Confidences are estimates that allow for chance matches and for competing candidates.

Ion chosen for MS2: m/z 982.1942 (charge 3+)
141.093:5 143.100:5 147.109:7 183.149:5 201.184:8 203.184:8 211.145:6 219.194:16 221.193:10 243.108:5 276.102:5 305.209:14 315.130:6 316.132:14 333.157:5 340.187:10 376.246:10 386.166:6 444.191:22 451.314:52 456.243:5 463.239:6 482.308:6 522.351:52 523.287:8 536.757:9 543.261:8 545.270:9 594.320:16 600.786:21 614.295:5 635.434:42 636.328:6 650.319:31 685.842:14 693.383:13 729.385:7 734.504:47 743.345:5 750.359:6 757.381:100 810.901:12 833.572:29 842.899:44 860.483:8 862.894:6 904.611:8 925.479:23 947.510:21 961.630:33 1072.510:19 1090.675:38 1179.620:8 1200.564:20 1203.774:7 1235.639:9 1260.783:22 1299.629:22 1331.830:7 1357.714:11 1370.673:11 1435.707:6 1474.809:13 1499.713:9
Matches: {"[iTRAQ8plex]-AM[Oxidation]AYPAM[Oxidation]QVAENAGIEGAVVLAK[iTRAQ8plex]": "99%"}
Calculated mass: 2943.5659 Da
Precursor mass error: -1.7 ppm
Share of listed intensity explained: 68%
Backbone bonds with an ion: 21 of 22
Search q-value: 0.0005
Taxon: Phaeodactylum tricornutum
Observed mass: 2943.561 Da
Peak identities:
243.108	int. NAG
276.102	int. M[Oxidation]Q
305.209	tag ion
315.130	int. AEN
316.132	int. PAM[Oxidation]
376.246	b1
386.166	int. AENA
444.191	int. PAM[Oxidation]Q
451.314	y1
522.351	y2
523.287	b2
543.261	int. PAM[Oxidation]QV
594.320	b3
614.295	int. PAM[Oxidation]QVA
635.434	y3
693.383	b4-CH4SO
729.385	a4
734.504	y4
757.381	b4
833.572	y5
904.611	y6
925.479	b6
961.630	y7
1072.510	b7
1090.675	y8
1200.564	b8
1203.774	y9
1235.639	b9-CH4SO
1260.783	y10
1299.629	b9
1331.830	y11
1370.673	b10
1435.707	b11-CH4SO
1499.713	b11

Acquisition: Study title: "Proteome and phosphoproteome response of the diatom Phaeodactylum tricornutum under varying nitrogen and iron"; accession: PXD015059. The biological source of the sample is Phaeodactylum tricornutum. Sample details: material: cells. Digestion of the proteins employed trypsin. The data come from LTQ Orbitrap Velos.